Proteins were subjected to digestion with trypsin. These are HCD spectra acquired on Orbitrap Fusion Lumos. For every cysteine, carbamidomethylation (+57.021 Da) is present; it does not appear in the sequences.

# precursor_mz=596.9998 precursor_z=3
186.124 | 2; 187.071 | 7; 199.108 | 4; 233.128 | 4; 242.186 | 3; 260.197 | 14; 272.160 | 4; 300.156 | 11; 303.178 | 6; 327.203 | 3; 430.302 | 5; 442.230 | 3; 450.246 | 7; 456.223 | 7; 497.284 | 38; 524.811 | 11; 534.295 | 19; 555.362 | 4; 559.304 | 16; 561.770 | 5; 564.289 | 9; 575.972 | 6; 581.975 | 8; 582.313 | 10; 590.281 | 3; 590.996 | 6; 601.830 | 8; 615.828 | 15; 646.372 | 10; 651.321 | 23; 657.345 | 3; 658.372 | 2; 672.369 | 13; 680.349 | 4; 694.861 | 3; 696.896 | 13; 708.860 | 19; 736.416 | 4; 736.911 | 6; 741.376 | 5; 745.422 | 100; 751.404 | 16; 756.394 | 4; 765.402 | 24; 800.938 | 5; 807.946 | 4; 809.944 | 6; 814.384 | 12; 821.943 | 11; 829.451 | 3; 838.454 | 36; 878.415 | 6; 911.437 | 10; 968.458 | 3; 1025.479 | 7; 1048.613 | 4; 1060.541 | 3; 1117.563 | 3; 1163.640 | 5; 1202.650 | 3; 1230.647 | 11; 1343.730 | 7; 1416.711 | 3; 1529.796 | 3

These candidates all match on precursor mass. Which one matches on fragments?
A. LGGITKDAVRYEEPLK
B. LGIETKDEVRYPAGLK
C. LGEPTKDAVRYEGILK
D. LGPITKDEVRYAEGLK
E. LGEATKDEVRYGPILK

Choose C, LGEPTKDAVRYEGILK.

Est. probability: 0.99
Explained peaks: y2 +LK at 260.20, y4 +GI at 430.30, y9 at 1048.61, y9^2+ at 524.81, y10 +D at 1163.64, y11^2+ +K at 646.37, y12^2+ +T at 696.90, y13^2+ +P at 745.42, y13^3+ at 497.28, y14^2+ +E at 809.94, y15^2+ +G at 838.45, y15^3+ at 559.30, b3 +LGE at 300.16, b7 at 741.38, b10^2+ +AVR at 534.30, b11 +Y at 1230.65, b11^2+ at 615.83, b12^2+ +E at 680.35, b13 +G at 1416.71, b13^2+ at 708.86, b14 +I at 1529.80, b14^2+ at 765.40, b15^2+ +L at 821.94, y2-18 at 242.19, y13-18^2+ at 736.42, y13-17^2+ at 736.91, y14-18^2+ at 800.94, y15-18^2+ at 829.45, b14-18^2+ at 756.39, a3 at 272.16, a11 at 1202.65, precursor-18^3+ at 591.00, internal GE at 187.07, internal PT at 199.11, internal PTK at 327.20, internal PTKD at 442.23